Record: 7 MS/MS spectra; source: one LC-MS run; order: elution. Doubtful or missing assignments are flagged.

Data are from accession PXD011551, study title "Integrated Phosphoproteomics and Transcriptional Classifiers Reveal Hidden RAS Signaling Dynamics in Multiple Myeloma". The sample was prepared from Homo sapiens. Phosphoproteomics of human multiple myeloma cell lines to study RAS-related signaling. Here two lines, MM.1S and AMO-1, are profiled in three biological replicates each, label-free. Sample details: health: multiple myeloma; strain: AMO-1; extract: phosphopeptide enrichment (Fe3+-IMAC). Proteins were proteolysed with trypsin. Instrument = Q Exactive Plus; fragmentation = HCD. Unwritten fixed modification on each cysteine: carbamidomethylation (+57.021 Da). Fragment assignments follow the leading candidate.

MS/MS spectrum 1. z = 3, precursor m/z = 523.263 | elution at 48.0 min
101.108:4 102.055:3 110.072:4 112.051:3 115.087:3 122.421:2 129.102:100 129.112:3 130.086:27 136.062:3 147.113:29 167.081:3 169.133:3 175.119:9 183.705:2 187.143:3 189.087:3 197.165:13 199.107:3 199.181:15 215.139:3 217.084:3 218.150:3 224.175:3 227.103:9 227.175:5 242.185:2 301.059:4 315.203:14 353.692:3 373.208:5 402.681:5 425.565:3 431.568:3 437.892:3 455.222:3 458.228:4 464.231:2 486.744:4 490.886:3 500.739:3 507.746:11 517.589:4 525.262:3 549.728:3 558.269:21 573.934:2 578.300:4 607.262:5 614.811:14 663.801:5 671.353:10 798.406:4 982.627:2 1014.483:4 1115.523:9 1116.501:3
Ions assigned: 147.113 -> y(1) +K, 218.150 -> y(2) +A, 315.203 -> y(3) +P, 607.262 -> y(10) 2+, 663.801 -> y(11) 2+ +I, 242.185 -> b(2) +KL, 129.102 -> y(1)-H2O, 130.086 -> y(1)-NH3, 798.406 -> y(7)-H3PO4, 464.231 -> y(8)-H3PO4 2+, 1014.483 -> y(9)-H3PO4, 507.746 -> y(9)-H3PO4 2+, 1115.523 -> y(10)-H3PO4, 558.269 -> y(10)-H3PO4 2+, 614.811 -> y(11)-H3PO4 2+, 671.353 -> y(12)-H3PO4 2+, 224.175 -> b(2)-H2O, 169.133 -> b(3)-H2O 2+, 578.300 -> b(10)-H3PO4 2+, 101.108 -> a(1), 517.589 -> parent-NH3 3+, 187.143 -> internal-IT-CO, 189.087 -> internal-TS, 199.181 -> internal-LI-CO, 215.139 -> internal-IT, 217.084 -> internal-SE, 227.175 -> internal-LI, 102.055 -> Imm-E, 129.112 -> Imm-R
Best hit: KLITSEEERS[Phospho]PAK
Assignment confidence: 99%
Backbone bonds with an ion: 5 of 12
Taxon: Homo sapiens
Observed mass: 1566.767 Da

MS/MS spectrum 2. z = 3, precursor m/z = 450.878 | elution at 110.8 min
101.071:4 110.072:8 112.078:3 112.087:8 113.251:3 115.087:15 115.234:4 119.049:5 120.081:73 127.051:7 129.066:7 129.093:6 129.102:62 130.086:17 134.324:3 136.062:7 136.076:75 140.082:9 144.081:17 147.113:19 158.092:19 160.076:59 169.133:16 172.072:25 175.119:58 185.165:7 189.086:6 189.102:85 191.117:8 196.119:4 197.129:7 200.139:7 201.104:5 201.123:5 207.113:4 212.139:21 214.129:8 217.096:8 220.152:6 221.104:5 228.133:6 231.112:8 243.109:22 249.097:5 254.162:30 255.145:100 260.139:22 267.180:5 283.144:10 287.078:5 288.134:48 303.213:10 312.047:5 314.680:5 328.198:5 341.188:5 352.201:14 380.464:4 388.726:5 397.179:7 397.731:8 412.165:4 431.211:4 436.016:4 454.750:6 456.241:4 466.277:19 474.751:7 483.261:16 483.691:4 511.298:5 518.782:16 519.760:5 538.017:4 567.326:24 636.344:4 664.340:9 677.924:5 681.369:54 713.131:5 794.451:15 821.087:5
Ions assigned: 175.119 -> y(1) +R, 303.213 -> y(2) +K, 466.277 -> y(3) +Y, 567.326 -> y(4) +T, 681.369 -> y(5) +N, 341.188 -> y(5) 2+, 794.451 -> y(6) +L, 397.731 -> y(6) 2+, 454.750 -> y(7) 2+ +N, 483.261 -> y(8) 2+ +G, 518.782 -> y(9) 2+ +A, 158.092 -> y(1)-NH3, 664.340 -> y(5)-NH3, 388.726 -> y(6)-H2O 2+, 474.751 -> y(8)-NH3 2+, 217.096 -> b(2)-H3PO4, 288.134 -> b(3)-H3PO4, 287.078 -> a(2), 243.109 -> internal-AGN, 112.087 -> Imm-R-NH3, 120.081 -> Imm-F, 136.076 -> Imm-Y
Best hit: S[Phospho]FAGNLNTYKR
Assignment confidence: 99%
Backbone bonds with an ion: 9 of 10
Taxon: Homo sapiens
Observed mass: 1349.612 Da

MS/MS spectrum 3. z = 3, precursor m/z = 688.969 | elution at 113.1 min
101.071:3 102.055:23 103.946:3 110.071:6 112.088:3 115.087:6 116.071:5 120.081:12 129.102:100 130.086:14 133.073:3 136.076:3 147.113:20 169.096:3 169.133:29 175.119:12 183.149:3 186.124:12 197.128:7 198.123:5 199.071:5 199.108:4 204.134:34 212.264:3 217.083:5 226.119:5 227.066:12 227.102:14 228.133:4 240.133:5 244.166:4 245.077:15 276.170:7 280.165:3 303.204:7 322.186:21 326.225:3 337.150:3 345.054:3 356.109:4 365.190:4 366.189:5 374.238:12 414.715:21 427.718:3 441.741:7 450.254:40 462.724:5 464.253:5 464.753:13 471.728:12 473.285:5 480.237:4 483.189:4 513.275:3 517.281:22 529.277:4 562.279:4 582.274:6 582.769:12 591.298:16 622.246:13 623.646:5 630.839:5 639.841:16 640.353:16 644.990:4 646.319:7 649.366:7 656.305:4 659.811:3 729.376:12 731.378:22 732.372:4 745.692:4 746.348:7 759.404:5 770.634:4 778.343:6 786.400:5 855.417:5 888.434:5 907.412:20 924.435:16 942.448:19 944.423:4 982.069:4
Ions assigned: 147.113 -> y(1) +K, 204.134 -> y(2) +G, 303.204 -> y(3) +V, 374.238 -> y(4) +A, 729.376 -> y(7) +PEE, 365.190 -> y(7) 2+, 786.400 -> y(8) +G, 276.170 -> b(2) +KF, 129.102 -> y(1)-H2O, 130.086 -> y(1)-NH3, 186.124 -> y(2)-H2O, 855.417 -> y(9)-H3PO4, 942.448 -> y(10)-H3PO4, 471.728 -> y(10)-H3PO4 2+, 473.285 -> b(4)-H3PO4, 731.378 -> b(6)-H3PO4, 366.189 -> b(6)-H3PO4 2+, 414.715 -> b(7)-H3PO4 2+, 464.253 -> b(8)-H3PO4 2+, 656.305 -> parent-H3PO4 3+, 228.133 -> internal-AVG, 102.055 -> Imm-E, 120.081 -> Imm-F
Best hit: KFS[Phospho]KEEPVSS[Phospho]GPEEAVGK
Assignment confidence: 85%
Other contenders: KFS[Phospho]KEEPVS[Phospho]SGPEEAVGK (15%)
The peaks do not settle the modification site.
Backbone bonds with an ion: 7 of 17
Taxon: Homo sapiens
Observed mass: 2063.885 Da

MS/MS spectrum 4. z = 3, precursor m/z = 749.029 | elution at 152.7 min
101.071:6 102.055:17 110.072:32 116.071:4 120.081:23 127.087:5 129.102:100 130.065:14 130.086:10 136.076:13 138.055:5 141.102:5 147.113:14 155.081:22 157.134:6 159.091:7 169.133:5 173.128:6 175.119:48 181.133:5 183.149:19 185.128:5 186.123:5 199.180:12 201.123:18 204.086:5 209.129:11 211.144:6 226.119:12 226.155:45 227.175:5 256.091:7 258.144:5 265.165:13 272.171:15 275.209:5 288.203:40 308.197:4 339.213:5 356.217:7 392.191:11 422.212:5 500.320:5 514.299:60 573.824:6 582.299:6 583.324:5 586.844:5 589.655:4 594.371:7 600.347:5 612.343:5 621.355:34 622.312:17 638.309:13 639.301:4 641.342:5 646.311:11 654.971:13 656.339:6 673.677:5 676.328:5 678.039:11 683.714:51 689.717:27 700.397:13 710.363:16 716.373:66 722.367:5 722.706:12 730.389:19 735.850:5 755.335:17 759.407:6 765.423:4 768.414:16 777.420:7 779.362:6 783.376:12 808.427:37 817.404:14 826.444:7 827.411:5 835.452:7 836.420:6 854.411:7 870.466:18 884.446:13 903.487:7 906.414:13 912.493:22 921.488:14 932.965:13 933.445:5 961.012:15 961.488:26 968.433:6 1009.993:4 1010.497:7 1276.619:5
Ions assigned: 175.119 -> y(1) +R, 288.203 -> y(2) +L, 209.129 -> y(3) 2+ +E, 514.299 -> y(4) +P, 906.414 -> y(8), 933.445 -> y(16) 2+, 654.971 -> y(17) 3+ +P, 226.155 -> b(2) +KP, 903.487 -> b(9), 586.844 -> b(11) 2+ +IR, 583.324 -> y(5)-H3PO4, 808.427 -> y(8)-H3PO4, 735.850 -> y(13)-H3PO4 2+, 779.362 -> y(14)-H3PO4 2+, 884.446 -> y(16)-H3PO4 2+, 932.965 -> y(17)-H3PO4 2+, 961.488 -> y(18)-H3PO4 2+, 1009.993 -> y(19)-H3PO4 2+, 265.165 -> b(3)-H2O, 621.355 -> b(12)-H3PO4 2+, 710.363 -> b(13)-NH3 2+, 817.404 -> b(16)-H3PO4 2+, 716.373 -> parent-H3PO4 3+, 226.119 -> internal-PAG, 308.197 -> internal-PPL, 102.055 -> Imm-E, 1010.497 -> y(19)-H3PO4 2+ iso1
Best hit: KPGPPLSPEIRS[Phospho]PAGS[Phospho]PELR
Assignment confidence: 99%
Backbone bonds with an ion: 10 of 19
Taxon: Homo sapiens
Observed mass: 2244.065 Da

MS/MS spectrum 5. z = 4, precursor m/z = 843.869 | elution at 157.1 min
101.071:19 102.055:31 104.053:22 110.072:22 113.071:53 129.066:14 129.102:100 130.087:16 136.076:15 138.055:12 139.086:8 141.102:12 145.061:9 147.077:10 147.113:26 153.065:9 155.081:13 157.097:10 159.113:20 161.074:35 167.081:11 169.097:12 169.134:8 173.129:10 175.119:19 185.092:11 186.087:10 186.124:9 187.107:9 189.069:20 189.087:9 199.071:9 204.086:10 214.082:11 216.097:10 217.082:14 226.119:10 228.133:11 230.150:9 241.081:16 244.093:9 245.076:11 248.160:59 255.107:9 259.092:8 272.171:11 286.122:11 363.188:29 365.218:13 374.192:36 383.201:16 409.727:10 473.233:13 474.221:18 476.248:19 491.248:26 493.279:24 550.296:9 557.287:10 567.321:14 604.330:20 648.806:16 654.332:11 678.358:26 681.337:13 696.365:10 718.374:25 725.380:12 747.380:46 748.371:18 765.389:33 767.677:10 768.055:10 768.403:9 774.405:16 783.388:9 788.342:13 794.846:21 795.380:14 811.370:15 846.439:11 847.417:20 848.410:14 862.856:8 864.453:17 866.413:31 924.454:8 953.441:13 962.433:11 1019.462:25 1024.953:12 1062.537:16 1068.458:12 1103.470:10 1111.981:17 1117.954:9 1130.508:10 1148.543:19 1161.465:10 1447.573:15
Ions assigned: 147.113 -> y(1) +K, 248.160 -> y(2) +T, 363.188 -> y(3) +D, 491.248 -> y(4) +Q, 604.330 -> y(5) +L, 718.374 -> y(6) +N, 847.417 -> y(7) +E, 962.433 -> y(8) +D, 1019.462 -> y(9) +G, 189.069 -> b(2) +GM, 286.122 -> b(3) +P, 681.337 -> b(7), 866.413 -> b(9) +GQ, 953.441 -> b(10) +S, 129.102 -> y(1)-H2O, 130.087 -> y(1)-NH3, 230.150 -> y(2)-H2O, 473.233 -> y(4)-H2O, 474.221 -> y(4)-NH3, 1130.508 -> y(10)-H2O, 1447.573 -> y(13)-H3PO4, 788.342 -> y(14)-H3PO4 2+, 1024.953 -> y(19)-H3PO4 2+, 1068.458 -> y(20)-H3PO4 2+, 1111.981 -> y(21)-H3PO4 2+, 848.410 -> b(9)-H2O, 161.074 -> a(2), 365.218 -> internal-PPGL, 493.279 -> internal-PPGLQ, 550.296 -> internal-PPGLQG, 101.071 -> Imm-Q, 102.055 -> Imm-E, 104.053 -> Imm-M
Best hit: GMPPGLQGQSVSSGSSEIKS[Phospho]DDEGDENLQDTK
Assignment confidence: 90%
Backbone bonds with an ion: 14 of 31
Taxon: Homo sapiens
Observed mass: 3371.447 Da

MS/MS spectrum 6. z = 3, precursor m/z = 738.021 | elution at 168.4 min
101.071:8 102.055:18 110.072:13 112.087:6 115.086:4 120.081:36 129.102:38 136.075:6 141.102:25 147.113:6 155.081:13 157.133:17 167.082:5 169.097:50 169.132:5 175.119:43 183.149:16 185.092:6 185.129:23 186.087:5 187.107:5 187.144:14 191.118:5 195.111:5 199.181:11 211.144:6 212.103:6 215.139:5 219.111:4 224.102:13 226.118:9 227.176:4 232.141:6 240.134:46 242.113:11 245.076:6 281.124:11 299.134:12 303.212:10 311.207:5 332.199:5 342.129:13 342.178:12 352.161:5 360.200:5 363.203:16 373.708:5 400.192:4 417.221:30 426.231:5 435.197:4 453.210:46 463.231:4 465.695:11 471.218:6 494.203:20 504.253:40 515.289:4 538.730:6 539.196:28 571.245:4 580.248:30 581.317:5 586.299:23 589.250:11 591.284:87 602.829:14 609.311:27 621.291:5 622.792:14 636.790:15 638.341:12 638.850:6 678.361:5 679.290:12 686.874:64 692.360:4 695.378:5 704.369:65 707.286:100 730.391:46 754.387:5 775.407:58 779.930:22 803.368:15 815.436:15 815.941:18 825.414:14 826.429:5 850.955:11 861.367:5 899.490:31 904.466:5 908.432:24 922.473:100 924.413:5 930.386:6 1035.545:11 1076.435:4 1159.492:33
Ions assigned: 175.119 -> y(1) +R, 232.141 -> y(2) +G, 360.200 -> y(3) +Q, 417.221 -> y(4) +G, 504.253 -> y(5) +S, 591.284 -> y(6) +S, 704.369 -> y(7) +L, 775.407 -> y(8) +A, 922.473 -> y(9) +F, 539.196 -> b(5), 707.286 -> b(7) +PA, 861.367 -> b(9) +PG, 538.730 -> b(12) 2+ +SGA, 589.250 -> b(13) 2+ +T, 400.192 -> y(4)-NH3, 904.466 -> y(9)-H2O, 609.311 -> b(7)-H3PO4, 930.386 -> b(10)-H2O, 465.695 -> b(10)-H2O 2+, 494.203 -> b(11)-H2O 2+, 1159.492 -> b(13)-H2O, 580.248 -> b(13)-H2O 2+, 636.790 -> b(14)-H2O 2+, 679.290 -> a(7), 141.102 -> internal-AP-CO, 155.081 -> internal-PG, 157.133 -> internal-AL-CO, 169.097 -> internal-AP, 185.129 -> internal-AL, 186.087 -> internal-GQ, 187.144 -> internal-TI-CO, 191.118 -> internal-FA-CO, 215.139 -> internal-TI, 219.111 -> internal-FA, 224.102 -> internal-PGS-H2O, 226.118 -> internal-GAP, 240.134 -> internal-APA, 242.113 -> internal-PGS, 299.134 -> internal-PGSG, 332.199 -> internal-IFA, 471.218 -> internal-PGSGAT, 101.071 -> Imm-Q, 112.087 -> Imm-R-NH3, 120.081 -> Imm-F
Best hit: RS[Phospho]SGAPAPGSGATIFALSSGQGR
Assignment confidence: 50%
Other contenders: RSS[Phospho]GAPAPGSGATIFALSSGQGR (50%)
The peaks do not settle the modification site.
Taxon: Homo sapiens
Observed mass: 2211.041 Da

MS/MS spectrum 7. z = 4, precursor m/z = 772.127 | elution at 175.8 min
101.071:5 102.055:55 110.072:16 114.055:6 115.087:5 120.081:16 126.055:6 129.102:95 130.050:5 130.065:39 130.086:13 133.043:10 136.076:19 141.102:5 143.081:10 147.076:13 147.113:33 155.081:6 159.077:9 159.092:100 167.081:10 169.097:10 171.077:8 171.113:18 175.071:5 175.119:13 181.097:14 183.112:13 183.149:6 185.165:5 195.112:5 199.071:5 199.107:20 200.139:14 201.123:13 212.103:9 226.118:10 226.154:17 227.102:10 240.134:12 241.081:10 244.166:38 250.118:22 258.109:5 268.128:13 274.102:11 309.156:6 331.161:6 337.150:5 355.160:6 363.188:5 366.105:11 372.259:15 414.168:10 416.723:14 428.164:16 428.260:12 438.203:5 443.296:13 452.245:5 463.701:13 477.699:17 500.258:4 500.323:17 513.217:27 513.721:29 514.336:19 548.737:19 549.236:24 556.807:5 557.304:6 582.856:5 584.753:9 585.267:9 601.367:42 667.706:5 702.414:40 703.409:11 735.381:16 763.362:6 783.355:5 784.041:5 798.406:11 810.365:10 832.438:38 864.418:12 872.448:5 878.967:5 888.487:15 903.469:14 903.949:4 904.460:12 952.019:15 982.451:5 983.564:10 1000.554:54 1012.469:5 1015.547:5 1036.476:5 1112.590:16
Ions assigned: 147.113 -> y(1) +K, 244.166 -> y(2) +P, 372.259 -> y(3) +K, 443.296 -> y(4) +A, 514.336 -> y(5) +A, 601.367 -> y(6) +S, 702.414 -> y(7) +T, 888.487 -> y(8) +W, 952.019 -> y(17) 2+, 1000.554 -> y(18) 2+ +P, 175.071 -> b(2) +SS, 129.102 -> y(1)-H2O, 130.086 -> y(1)-NH3, 226.154 -> y(2)-H2O, 500.258 -> y(9)-H2O 2+, 355.160 -> b(4)-H2O, 147.076 -> a(2), 331.161 -> internal-TSAA, 366.105 -> internal-PTS[Phospho], 102.055 -> Imm-E, 133.043 -> Imm-C(cam), 159.092 -> Imm-W
Best hit: SSPTS[Phospho]PTSCTPPPRPPVLEEWTSAAKPK
Assignment confidence: 40%
Other contenders: SSPTSPTSCT[Phospho]PPPRPPVLEEWTSAAKPK (10%); SSPTSPTS[Phospho]CTPPPRPPVLEEWTSAAKPK (10%); SS[Phospho]PTSPTSCTPPPRPPVLEEWTSAAKPK (10%); something else (30%)
The peaks do not settle the modification site.
Observed mass: 3084.479 Da